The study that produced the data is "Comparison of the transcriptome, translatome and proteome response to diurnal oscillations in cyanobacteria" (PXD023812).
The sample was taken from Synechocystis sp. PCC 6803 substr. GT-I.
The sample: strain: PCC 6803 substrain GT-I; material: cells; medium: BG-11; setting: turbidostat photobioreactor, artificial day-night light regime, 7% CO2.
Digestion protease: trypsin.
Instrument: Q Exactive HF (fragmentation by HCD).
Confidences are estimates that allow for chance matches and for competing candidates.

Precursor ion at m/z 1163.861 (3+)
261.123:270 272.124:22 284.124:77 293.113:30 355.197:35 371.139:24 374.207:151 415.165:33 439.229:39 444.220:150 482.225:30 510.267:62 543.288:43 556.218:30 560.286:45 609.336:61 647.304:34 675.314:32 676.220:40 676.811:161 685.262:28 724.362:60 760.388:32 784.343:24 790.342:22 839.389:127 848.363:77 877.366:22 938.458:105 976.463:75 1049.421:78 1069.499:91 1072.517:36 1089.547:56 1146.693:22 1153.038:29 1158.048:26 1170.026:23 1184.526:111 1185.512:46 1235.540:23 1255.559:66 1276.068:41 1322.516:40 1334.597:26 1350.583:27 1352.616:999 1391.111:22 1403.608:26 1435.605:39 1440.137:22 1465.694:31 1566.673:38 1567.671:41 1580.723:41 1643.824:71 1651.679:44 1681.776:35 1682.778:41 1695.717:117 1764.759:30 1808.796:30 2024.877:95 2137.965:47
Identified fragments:
mz,ion
439.229,y3 +TYR
510.267,y4 +A
609.336,y5 +V
724.362,y6 +D
839.389,y7 +D
938.458,y8 +V
1069.499,y9 +M
1184.526,y10 +D
1255.559,y11 +A
1352.616,y12 +P
676.811,y12++
1465.694,y13 +I
1580.723,y14 +D
1681.776,y15 +T
261.123,b2 +(+26)-AY
374.207,b3 +I
560.286,b4 +W
675.314,b5 +D
790.342,b6 +D
877.366,b7 +S
1049.421,b9 +GD
1403.608,b12 +PEK
1566.673,b13 +Y
1695.717,b14 +E
848.363,b14++
1808.796,b15 +I
2024.877,b17 +TD
2137.965,b18 +I
1334.597,y12-H2O
284.124,int(PAD)
293.113,int(YE)
355.197,int(PEK)
415.165,int(PADM)
647.304,int(PEKYE)
760.388,int(PEKYEI)
1567.671,b13 isotope
1682.778,y15 isotope
Shortlist:
1. (+26)-AYIWDDSGDPEKYEITDIPADMVDDVATYR (prob. 85%)
Modified residues: an acetaldehyde adduct on the N-terminus
Monoisotopic mass: 3488.5606 Da
Share of listed intensity explained: 76%
Backbone bonds with an ion: 23 of 29
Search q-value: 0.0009
Protein: Elongation factor G 1 (fusA, P28371)
Protein positions: 181-210
Species: Synechocystis sp.
Precursor neutral mass: 3488.561 Da